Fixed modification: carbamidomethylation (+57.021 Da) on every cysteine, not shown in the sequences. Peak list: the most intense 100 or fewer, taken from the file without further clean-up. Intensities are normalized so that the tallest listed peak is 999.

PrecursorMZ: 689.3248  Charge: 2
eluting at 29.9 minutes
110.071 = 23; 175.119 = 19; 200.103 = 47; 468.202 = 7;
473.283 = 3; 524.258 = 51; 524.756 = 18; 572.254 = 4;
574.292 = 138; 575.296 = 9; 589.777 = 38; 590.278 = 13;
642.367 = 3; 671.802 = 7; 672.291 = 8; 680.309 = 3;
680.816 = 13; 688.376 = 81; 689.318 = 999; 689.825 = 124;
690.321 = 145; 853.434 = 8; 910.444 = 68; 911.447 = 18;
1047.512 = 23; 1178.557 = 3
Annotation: y9 at 910.444 | y10^2+ at 524.258 | b2 at 200.103 | y11^2+ at 589.777 | immonium H at 110.071 | y10 at 1047.512 | y1 at 175.119 | y9 isotope at 911.447 | y10^2+ isotope at 524.756 | parent-NH3^2+ at 680.816 | y11^2+ isotope at 590.278 | y8 at 853.434 | b4 at 468.202 | y4 at 473.283 | y11 at 1178.557
ID: AQMHGGGHEQGLR - 99%
Modified residues: none | Molecular formula: C55H88N22O18S | Calculated mass: 1376.6368 Da | Explained intensity: 19% | Bond coverage: 6 of 12 | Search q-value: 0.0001 | Protein: cysteine desulfurase (iscS-II, Q88K56) | Species: Pseudomonas putida | Precursor neutral mass: 1376.635 Da | Stretches of unproven order: A1-Q2, G6-E9, Q10-L12

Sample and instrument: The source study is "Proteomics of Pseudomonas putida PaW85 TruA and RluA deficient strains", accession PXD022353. The sample originates from Pseudomonas putida KT2440. Experimental condition: strain: PaW85 (KT2440 isogenic); material: whole cells; genotype: wild type; medium: M9 glucose + casamino acids; time: mid-log phase. The proteins underwent trypsin digestion. These spectra were measured on LTQ Orbitrap XL.